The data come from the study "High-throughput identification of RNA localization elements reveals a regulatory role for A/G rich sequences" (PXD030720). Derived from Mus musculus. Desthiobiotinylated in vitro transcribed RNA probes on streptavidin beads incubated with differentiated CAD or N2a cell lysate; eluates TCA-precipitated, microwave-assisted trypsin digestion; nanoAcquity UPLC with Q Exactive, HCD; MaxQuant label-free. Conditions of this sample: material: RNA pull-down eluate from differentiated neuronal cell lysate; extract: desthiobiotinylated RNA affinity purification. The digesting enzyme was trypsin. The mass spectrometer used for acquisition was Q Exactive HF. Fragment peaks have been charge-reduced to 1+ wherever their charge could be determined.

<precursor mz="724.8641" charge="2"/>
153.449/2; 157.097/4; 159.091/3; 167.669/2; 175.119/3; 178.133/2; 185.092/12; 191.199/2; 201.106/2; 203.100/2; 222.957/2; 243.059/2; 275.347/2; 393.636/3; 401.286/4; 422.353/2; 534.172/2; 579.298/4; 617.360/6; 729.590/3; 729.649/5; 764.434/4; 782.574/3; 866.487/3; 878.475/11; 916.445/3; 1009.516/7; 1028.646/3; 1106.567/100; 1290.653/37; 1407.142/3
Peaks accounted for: y1 (175.119) | y3 (401.286) | y5 (617.360) | y6 (764.434) | y7 (878.475) | y8 (1009.516) | y9 (1106.567) | y11 (1290.653) | internal PS-CO (157.097) | internal PS (185.092)
Top candidate: SAPSPMNFTDLLR (confidence 0.99)
Formula: C63H101N17O20S
Calculated mass: 1447.7129 Da
Matched intensity: 78%
Backbone bonds with an ion: 8 of 12
From protein: Protein SPT2 homolog (Spty2d1, Q68FG3)
Organism: Mus musculus
Observed mass: 1447.714 Da
Residues the ladder does not order: S1-A2, P3-S4, T9-D10